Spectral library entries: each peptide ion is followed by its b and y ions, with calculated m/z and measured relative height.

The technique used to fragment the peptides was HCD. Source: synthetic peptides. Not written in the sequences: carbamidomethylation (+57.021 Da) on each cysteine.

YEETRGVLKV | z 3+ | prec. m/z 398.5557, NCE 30
118.086 (44.1) [y1+] 246.181 (79.1) [y2+] 293.113 (36.5) [b2+] 336.232 (4.6) [y6++] 359.265 (12.8) [y3+] 386.756 (40.0) [y7++]
451.277 (81.2) [y8++] 515.798 (100.0) [y9++] 736.326 (6.2) [b6+] 772.504 (7.3) [y7+] 835.394 (16.4) [b7+] 948.479 (13.3) [b8+]

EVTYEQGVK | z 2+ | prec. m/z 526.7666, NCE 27
147.113 (59.4) [y1+] 229.118 (30.2) [b2+] 362.187 (13.2) [y6++] 412.711 (51.4) [y7++] 431.261 (16.9) [y4+] 560.304 (66.3) [y5+]
723.367 (51.9) [y6+] 824.415 (100.0) [y7+]

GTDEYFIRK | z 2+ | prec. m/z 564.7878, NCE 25
147.113 (13.9) [y1+] 159.076 (33.3) [b2+] 274.103 (20.9) [b3+] 303.214 (31.3) [y2+] 363.719 (6.3) [y5++] 403.146 (27.9) [b4+]
416.298 (32.1) [y3+] 428.240 (42.9) [y6++] 485.753 (87.5) [y7++] 491.735 (6.0) [b8++] 536.277 (30.2) [y8++] 563.366 (92.5) [y4+]
566.209 (13.4) [b5+] 713.278 (6.5) [b6+] 726.430 (100.0) [y5+] 826.362 (4.6) [b7+] 855.472 (40.2) [y6+] 970.499 (68.1) [y7+]
982.463 (15.5) [b8+]

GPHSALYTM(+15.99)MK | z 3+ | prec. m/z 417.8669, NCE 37
147.113 (100.0) [y1+] 155.081 (39.3) [b2+] 278.153 (66.3) [y2+] 292.140 (30.9) [b3+] 379.172 (15.3) [b4+] 425.189 (41.3) [y3+]
450.210 (44.9) [b5+] 526.236 (90.3) [y4+] 563.294 (34.0) [b6+] 689.300 (26.1) [y5+]

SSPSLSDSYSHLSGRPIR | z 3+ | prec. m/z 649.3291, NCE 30
175.071 (14.7) [b2+] 175.119 (6.7) [y1+] 359.156 (1.8) [b4+] 511.796 (4.7) [y9++] 593.328 (6.2) [y10++] 636.844 (31.3) [y11++]
694.357 (31.4) [y12++] 737.873 (100.0) [y13++] 794.416 (66.5) [y14++] 837.932 (97.8) [y15++] 886.458 (72.9) [y16++]

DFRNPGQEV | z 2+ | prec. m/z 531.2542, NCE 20
118.086 (6.1) [y1+] 247.129 (22.6) [y2+] 263.103 (5.9) [b2+] 315.653 (0.3) [b5++] 344.164 (1.8) [b6++] 375.187 (4.9) [y3+]
408.193 (21.3) [b7++] 419.204 (6.7) [b3+] 432.209 (0.9) [y4+] 472.715 (100.0) [b8++] 473.741 (1.5) [y8++] 529.262 (27.1) [y5+]
533.247 (37.1) [b4+] 630.299 (2.1) [b5+] 643.305 (3.7) [y6+] 687.321 (14.4) [b6+] 799.406 (11.1) [y7+] 815.379 (59.3) [b7+]
944.422 (14.1) [b8+]

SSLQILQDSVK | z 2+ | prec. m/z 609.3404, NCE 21
147.113 (11.2) [y1+] 175.071 (8.8) [b2+] 246.181 (3.6) [y2+] 288.155 (13.9) [b3+] 333.213 (7.6) [y3+] 345.195 (0.5) [y6++]
416.214 (43.1) [b4+] 448.240 (21.2) [y4+] 465.766 (22.0) [y8++] 522.308 (64.7) [y9++] 529.298 (41.2) [b5+] 565.824 (5.8) [y10++]
576.299 (43.2) [y5+] 642.382 (17.5) [b6+] 689.383 (100.0) [y6+] 770.441 (6.0) [b7+] 802.467 (75.2) [y7+] 885.468 (3.5) [b8+]
930.525 (47.8) [y8+] 972.500 (2.2) [b9+] 1043.609 (8.1) [y9+] 1071.568 (2.4) [b10+]

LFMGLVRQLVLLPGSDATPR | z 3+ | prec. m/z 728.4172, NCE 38
175.119 (8.7) [y1+] 261.160 (16.1) [b2+] 272.172 (8.3) [y2+] 392.200 (2.7) [b3+] 400.698 (28.8) [y8++] 444.257 (25.2) [y4+]
473.271 (10.6) [b8++] 559.283 (4.0) [y5+] 646.315 (8.4) [y6+] 703.337 (22.9) [y7+] 800.390 (100.0) [y8+] 817.475 (5.2) [b7+]
896.526 (5.0) [y17++] 913.474 (8.2) [y9+] 945.534 (9.7) [b8+] 962.046 (13.2) [y18++] 1026.558 (10.3) [y10+] 1035.580 (3.9) [y19++]
1058.618 (13.1) [b9+] 1157.686 (19.5) [b10+] 1270.770 (14.2) [b11+] 1383.854 (7.4) [b12+]

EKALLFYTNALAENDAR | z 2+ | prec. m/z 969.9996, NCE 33
175.119 (8.4) [y1+] 246.156 (58.6) [y2+] 258.145 (29.8) [b2+] 329.182 (40.1) [b3+] 361.183 (3.1) [y3+] 442.266 (22.8) [b4+]
475.226 (13.9) [y4+] 555.350 (12.5) [b5+] 604.269 (10.2) [y5+] 675.306 (25.6) [y6+] 702.419 (9.2) [b6+] 788.390 (20.0) [y7+]
859.427 (18.5) [y8+] 865.482 (4.5) [b7+] 905.478 (3.3) [y16++] 966.529 (2.4) [b8+] 973.470 (28.6) [y9+] 1074.517 (62.1) [y10+]
1080.572 (0.6) [b9+] 1151.609 (1.7) [b10+] 1237.581 (84.7) [y11+] 1264.694 (0.9) [b11+] 1384.649 (100.0) [y12+] 1497.733 (43.1) [y13+]
1610.817 (12.1) [y14+] 1681.854 (9.4) [y15+] 1693.843 (0.8) [b15+]

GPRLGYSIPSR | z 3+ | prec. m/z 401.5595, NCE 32
155.081 (0.5) [b2+] 175.119 (23.4) [y1+] 180.106 (15.9) [y3++] 236.648 (0.2) [y4++] 262.151 (12.8) [y2+] 311.183 (7.8) [b3+]
322.679 (0.3) [b6++] 359.204 (100.0) [y3+] 366.195 (1.6) [b7++] 424.267 (1.7) [b4+] 472.288 (4.9) [y4+] 481.288 (5.3) [b5+]
524.799 (0.2) [y9++] 559.320 (7.6) [y5+] 644.352 (6.5) [b6+] 722.383 (0.2) [y6+] 731.383 (25.3) [b7+] 844.468 (1.0) [b8+]

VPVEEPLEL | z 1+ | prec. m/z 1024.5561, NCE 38
132.102 (2.4) [y1+] 197.128 (100.0) [b2+] 261.145 (7.4) [y2+] 296.197 (16.0) [b3+] 374.229 (4.7) [y3+] 425.239 (38.5) [b4+]
471.281 (17.3) [y4+] 554.282 (15.0) [b5+] 651.335 (2.7) [b6+]

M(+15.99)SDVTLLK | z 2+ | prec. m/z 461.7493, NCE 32
147.113 (70.3) [y1+] 235.075 (20.4) [b2+] 260.197 (60.1) [y2+] 287.202 (3.6) [y5++] 350.102 (13.1) [b3+] 373.281 (32.5) [y3+]
449.170 (5.0) [b4+] 474.329 (100.0) [y4+] 550.218 (2.9) [b5+] 573.397 (50.3) [y5+] 663.302 (1.5) [b6+] 688.424 (47.0) [y6+]
775.456 (40.2) [y7+]

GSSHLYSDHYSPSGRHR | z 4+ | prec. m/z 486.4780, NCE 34
145.061 (7.6) [b2+] 175.119 (31.2) [y1+] 312.178 (11.0) [y2+] 355.196 (16.1) [y6++] 366.185 (46.2) [y9+++] 369.152 (9.9) [b4+]
398.712 (53.1) [y7++] 404.527 (5.2) [y10+++] 433.538 (12.1) [y11+++] 480.244 (100.0) [y8++] 482.236 (52.4) [b5+] 487.892 (27.8) [y12+++]
492.712 (10.8) [b9++] 525.587 (27.5) [y13+++] 548.773 (31.2) [y9++] 571.273 (21.6) [y14+++] 600.284 (13.0) [y15+++] 606.287 (7.5) [y10++]
645.299 (5.8) [b6+] 649.803 (26.3) [y11++] 731.335 (23.0) [y12++] 732.331 (10.1) [b7+] 787.877 (12.6) [y13++] 847.358 (15.9) [b8+]